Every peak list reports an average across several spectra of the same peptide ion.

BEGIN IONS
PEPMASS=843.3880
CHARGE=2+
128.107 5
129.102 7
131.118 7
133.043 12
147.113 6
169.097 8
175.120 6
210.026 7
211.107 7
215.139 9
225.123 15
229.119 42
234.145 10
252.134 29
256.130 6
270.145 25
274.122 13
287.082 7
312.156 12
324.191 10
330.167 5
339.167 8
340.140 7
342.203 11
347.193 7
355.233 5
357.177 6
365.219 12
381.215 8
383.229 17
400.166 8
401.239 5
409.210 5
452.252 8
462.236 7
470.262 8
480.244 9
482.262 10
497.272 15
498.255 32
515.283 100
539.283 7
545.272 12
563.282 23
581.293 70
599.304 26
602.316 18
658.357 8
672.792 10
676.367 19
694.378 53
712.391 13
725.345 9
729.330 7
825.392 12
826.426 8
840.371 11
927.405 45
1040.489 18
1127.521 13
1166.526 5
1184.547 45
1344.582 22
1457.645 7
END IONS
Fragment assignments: y1 +K (147.113); y2 +S (234.145); y3 +F (381.215); y4 +T (482.262); y6 +NE (725.345); y7 +D (840.371); y8 +S (927.405); y9 +I (1040.489); y10 +S (1127.521); y11 +G (1184.547); y12 +C(+57.02) (1344.582); y12^2 (672.792); y13 +L (1457.645); y13^2 (729.330); b2 +EV (229.119); b3 +L (342.203); y1-H2O (129.102); y11-H2O (1166.526); b2-H2O (211.107); b3-H2O (324.191); imm C(cam) (133.043)
Suggested sequence: EVLC(+57.02)GSISDNETFSK
Confidence: 99%
Alternative assignments: nothing close
PTMs: carbamidomethylation on C4 | Chemical formula: C70H112N18O28S | Backbone bonds with an ion: 12 of 14 | Order not shown by the fragments: E1-V2, N10-E11

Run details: Sample: Escherichia coli. The data were collected using HCD fragmentation.